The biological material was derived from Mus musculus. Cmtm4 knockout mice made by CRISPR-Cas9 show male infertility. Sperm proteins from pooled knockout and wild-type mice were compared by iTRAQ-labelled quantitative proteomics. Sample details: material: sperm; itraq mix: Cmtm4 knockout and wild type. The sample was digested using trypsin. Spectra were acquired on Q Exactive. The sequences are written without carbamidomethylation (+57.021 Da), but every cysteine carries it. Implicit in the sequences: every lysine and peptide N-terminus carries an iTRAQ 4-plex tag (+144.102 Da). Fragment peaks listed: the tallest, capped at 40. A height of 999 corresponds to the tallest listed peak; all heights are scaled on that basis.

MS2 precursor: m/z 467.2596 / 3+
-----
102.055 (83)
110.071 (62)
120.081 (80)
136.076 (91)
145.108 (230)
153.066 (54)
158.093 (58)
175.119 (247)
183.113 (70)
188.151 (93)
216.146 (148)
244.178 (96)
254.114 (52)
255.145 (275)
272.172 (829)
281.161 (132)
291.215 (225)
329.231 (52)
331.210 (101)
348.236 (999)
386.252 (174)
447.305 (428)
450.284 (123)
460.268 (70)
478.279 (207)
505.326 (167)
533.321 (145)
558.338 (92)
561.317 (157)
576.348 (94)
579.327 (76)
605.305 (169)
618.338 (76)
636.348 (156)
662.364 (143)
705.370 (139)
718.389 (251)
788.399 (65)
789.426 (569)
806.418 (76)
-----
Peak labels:
102.055  Imm-E
120.081  Imm-F
145.108  cleaved tag
244.178  b1
291.215  y1
331.210  b2
348.236  y2
447.305  y3
450.284  a3
460.268  b3-H2O
478.279  b3
558.338  y4-H2O
561.317  b4-H2O
576.348  y4
579.327  b4
618.338  b5-H2O
636.348  b5
705.370  b6-H2O
806.418  b7-H2O
Call: VSFTGSTEVGK
Chance of being right: 99%
Lower-ranked matches: none close
Modifications: only the fixed ones
Monoisotopic mass: 1398.7598 Da
From protein: Aldehyde dehydrogenase, cytosolic 1 (Aldh1a7, O35945)
Organism: Mus musculus
Residues the ladder does not order: S6-T7